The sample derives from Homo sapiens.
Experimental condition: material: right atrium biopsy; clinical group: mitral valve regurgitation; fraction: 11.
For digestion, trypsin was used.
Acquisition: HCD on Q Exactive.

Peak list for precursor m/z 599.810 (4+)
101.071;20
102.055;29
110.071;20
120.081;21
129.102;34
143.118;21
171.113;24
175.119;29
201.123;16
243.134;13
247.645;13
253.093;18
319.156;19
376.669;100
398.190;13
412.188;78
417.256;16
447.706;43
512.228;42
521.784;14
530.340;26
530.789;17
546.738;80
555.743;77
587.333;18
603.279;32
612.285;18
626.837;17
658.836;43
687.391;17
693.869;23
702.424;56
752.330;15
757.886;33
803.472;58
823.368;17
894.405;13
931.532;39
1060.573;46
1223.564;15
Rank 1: LRDHDDAAESLIEQTTALNKR
Est. probability: 99%
Mods: none | Formula: C99H166N32O37 | Theoretical neutral mass: 2395.2092 Da | Cleavages seen: 14 of 20 | From protein: FGFR1 oncogene partner 2 (FGFR1OP2, Q9NVK5) | Residues: 19-39 | Residues the ladder does not order: L1-D5, T16-A17, N19-K20
Peak identities: 175.12: y1, 417.26: y3, 530.34: y4, 702.42: y6, 803.47: y7, 931.53: y8, 1060.57: y9, 530.79: y9++, 587.33: y10++, 687.39: y12++, 319.16: b5++, 752.33: b6, 376.67: b6++, 823.37: b7, 412.19: b7++, 894.41: b8, 447.71: b8++, 512.23: b9++, 555.74: b10++, 1223.56: b11, 612.29: b11++, 521.78: y9-H2O++, 546.74: b10-H2O++, 603.28: b11-H2O++, 201.12: internal-SL, 243.13: internal-IE, 253.09: internal-DH, 101.07: imm. Q, 102.06: imm. E, 110.07: imm. H